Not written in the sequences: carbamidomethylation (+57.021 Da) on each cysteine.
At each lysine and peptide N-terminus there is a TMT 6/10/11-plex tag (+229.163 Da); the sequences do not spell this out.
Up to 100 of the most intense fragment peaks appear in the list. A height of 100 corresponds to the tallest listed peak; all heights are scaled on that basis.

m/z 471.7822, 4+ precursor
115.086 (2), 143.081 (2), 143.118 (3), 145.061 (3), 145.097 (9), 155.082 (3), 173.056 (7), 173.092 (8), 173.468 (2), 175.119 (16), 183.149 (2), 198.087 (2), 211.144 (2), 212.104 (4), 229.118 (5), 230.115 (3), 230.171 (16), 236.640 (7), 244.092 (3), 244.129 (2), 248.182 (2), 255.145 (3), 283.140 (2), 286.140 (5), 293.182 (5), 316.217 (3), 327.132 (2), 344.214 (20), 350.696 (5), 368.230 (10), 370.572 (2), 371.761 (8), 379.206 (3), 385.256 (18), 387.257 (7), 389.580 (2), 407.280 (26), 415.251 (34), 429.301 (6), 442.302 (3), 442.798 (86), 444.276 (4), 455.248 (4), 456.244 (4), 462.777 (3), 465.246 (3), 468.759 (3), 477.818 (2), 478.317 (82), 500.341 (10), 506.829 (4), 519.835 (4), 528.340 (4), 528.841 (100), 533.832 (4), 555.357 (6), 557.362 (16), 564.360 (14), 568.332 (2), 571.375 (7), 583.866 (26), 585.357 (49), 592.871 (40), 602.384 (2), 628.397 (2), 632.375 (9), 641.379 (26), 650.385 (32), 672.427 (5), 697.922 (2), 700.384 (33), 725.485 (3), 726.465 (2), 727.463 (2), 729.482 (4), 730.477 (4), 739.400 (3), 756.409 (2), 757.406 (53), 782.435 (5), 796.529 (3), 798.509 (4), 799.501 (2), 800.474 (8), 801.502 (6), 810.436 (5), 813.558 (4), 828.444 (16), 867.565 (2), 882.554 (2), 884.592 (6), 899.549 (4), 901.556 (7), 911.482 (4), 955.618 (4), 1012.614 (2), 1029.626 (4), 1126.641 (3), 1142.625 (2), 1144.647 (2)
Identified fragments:
internal-AA-CO 115.086
internal-AA 143.081
internal-N(+0.98)G-CO 145.061
internal-AT-CO 145.097
internal-AT-H2O 155.082
internal-N(+0.98)G 173.056
internal-AT 173.092
y1 175.119
internal-PL-CO 183.149
internal-PL 211.144
internal-GAT-H2O 212.104
internal-LN(+0.98) 229.118
internal-GAT 230.115
cleaved tag 230.171
internal-N(+0.98)GA 244.092
internal-ATA 244.129
internal-GLN(+0.98) 286.140
a1 316.217
b1 344.214
y3-NH3 368.230
y4++ 371.761
y3 385.256
a2 387.257
y5++ 407.280
b2 415.251
internal-AK 429.301
y6++ 442.798
a3 444.276
b3-NH3 455.248
y7++ 478.317
internal-AAK 500.341
y8-H2O++ 519.835
y8++ 528.841
y9-H2O++ 555.357
a4 557.362
y9++ 564.360
b4-NH3 568.332
internal-AAAK 571.375
y10-H2O++ 583.866
b4 585.357
y10++ 592.871
y11-H2O++ 641.379
y11++ 650.385
y12-H2O++ 697.922
b5 700.384
y4-NH3 725.485
b6-H2O 739.400
b6 757.406
y5-NH3 796.529
b7-H2O 810.436
y5 813.558
b7 828.444
y6-NH3 867.565
y6 884.592
b8-H2O 911.482
Candidate: NAGLN(+0.98)GATAAAKPLR 99%
Calculated monoisotopic mass: 1883.0994 Da; Precursor mass error: +0.1 ppm; Matched intensity: 85%; Neutral mass: 1883.100 Da; Residues whose order the peaks leave open: G3-L4, P13-L14

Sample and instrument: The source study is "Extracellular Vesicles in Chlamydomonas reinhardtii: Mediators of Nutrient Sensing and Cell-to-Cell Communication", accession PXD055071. The sample was obtained from Chlamydomonas reinhardtii. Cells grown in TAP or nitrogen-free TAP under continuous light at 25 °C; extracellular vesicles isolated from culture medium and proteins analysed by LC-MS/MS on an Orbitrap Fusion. Digestion protease: trypsin. Instrument = Orbitrap Fusion; fragmentation = HCD.